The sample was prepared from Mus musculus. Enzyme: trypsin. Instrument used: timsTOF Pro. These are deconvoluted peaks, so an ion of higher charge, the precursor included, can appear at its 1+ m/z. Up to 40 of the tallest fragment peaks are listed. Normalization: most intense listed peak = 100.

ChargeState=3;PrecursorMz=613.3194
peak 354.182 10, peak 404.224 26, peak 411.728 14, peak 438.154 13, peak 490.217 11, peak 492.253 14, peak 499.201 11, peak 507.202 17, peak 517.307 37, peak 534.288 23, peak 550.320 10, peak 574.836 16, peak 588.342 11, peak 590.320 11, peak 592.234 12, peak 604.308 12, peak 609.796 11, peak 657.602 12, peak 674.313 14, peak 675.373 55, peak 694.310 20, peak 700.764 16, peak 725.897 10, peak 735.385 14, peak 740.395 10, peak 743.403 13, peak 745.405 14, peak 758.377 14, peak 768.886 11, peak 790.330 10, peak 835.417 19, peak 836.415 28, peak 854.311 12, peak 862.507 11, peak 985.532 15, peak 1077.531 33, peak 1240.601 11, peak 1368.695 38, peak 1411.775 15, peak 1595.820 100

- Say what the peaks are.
  * 404.224 = y3+
* 517.307 = y4+
* 534.288 = internal KYLE
* 588.342 = y5+
* 675.373 = y6+
* 743.403 = b7-H2O+
* 835.417 = y7+
* 985.532 = b9-H2O+
* 1077.531 = y9+
* 1240.601 = y10+
* 1368.695 = y11+
* 1595.820 = y14+

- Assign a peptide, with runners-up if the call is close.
  EIGAVKYLEC[Carbamidomethyl]SALTQR
Probability: 0.99

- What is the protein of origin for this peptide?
  Ras-related C3 botulinum toxin substrate 1 (Rac1, P63001), residues 148 to 163.

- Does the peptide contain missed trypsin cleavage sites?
  Total missed: 1 (after K6).

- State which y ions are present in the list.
  y3, y4, y5, y6, y7, y9, y10, y11 and y14.